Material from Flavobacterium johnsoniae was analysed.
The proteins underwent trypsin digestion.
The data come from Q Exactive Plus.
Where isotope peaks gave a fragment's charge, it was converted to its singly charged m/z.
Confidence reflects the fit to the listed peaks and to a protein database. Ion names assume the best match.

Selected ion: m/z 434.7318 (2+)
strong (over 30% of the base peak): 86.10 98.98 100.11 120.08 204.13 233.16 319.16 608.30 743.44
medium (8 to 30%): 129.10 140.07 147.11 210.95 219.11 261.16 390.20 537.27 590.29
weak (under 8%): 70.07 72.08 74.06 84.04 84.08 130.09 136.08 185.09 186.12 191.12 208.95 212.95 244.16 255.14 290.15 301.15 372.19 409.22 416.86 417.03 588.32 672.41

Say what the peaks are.
147.11: y1 +K
204.13: y2 +G
319.16: y3 +N(deam)
390.20: y4 +A
537.27: y5 +F
608.30: y6 +A
261.16: b2 +FI
129.10: y1-H2O
130.09: y1-NH3
186.12: y2-H2O
301.15: y3-H2O
372.19: y4-H2O
233.16: a2
191.12: AF-CO internal
219.11: AF internal
290.15: AFA internal
84.08: immonium K-NH3
86.10: immonium L/I
120.08: immonium F

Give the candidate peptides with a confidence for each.
FIAFAN(deam)GK
Posterior probability: 99%
Lower-ranked matches: none close

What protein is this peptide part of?
40-residue YVTN family beta-propeller repeat-containing protein (SAMN05444388_10373, A0A1M5KH69), residues 124 to 131.

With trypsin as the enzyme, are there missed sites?
No, none.